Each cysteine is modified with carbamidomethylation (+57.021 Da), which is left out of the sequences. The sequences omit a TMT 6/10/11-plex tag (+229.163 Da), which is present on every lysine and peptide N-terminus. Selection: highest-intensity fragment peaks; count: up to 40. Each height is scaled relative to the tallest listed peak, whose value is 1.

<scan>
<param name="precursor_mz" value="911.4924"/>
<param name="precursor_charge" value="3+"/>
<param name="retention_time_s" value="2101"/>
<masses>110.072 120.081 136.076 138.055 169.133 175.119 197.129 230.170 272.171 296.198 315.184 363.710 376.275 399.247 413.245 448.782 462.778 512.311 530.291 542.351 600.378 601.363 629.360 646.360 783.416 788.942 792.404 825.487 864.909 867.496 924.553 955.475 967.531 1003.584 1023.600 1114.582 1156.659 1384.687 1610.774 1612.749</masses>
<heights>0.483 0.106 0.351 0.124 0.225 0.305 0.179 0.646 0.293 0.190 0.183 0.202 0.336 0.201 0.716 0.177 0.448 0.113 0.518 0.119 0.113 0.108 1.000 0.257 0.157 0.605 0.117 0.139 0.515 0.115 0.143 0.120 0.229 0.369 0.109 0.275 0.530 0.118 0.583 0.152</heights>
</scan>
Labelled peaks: 175.119 is y1 +R; 600.378 is y5; 967.531 is y8 +THE; 1384.687 is y13; 1610.774 is y15 +PE; 530.291 is b2 +YH; 629.360 is b3 +V; 315.184 is b3^2; 363.710 is b4^2 +P; 825.487 is b5 +V; 413.245 is b5^2; 924.553 is b6 +V; 462.778 is b6^2; 512.311 is b7^2 +V; 601.363 is a3; 169.133 is int. VP-28; 197.129 is int. VP; 296.198 is int. VPV; 110.072 is Imm-H; 136.076 is Imm-Y; 230.170 is intact tag
Putative peptide: YHVPVVVVPEGSASDTHEQAILR (near certain)
Formula: C119[13C]4H195N32[15N]O37
Error: +2.1 ppm
Backbone bonds with an ion: 11 of 22
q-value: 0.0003
Protein's organism: Homo sapiens

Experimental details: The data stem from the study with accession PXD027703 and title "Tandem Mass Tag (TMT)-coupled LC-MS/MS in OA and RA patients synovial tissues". The sample originates from Homo sapiens. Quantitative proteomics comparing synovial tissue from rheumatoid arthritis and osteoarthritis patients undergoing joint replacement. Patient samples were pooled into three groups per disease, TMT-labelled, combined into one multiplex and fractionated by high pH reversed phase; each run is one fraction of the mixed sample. Conditions of this sample: run type: fraction series; material: synovial tissue; mixed groups: rheumatoid arthritis pools and osteoarthritis pools; extract: high pH reversed-phase peptide fraction. The digesting enzyme was trypsin. Recorded with HCD fragmentation (instrument: Q Exactive).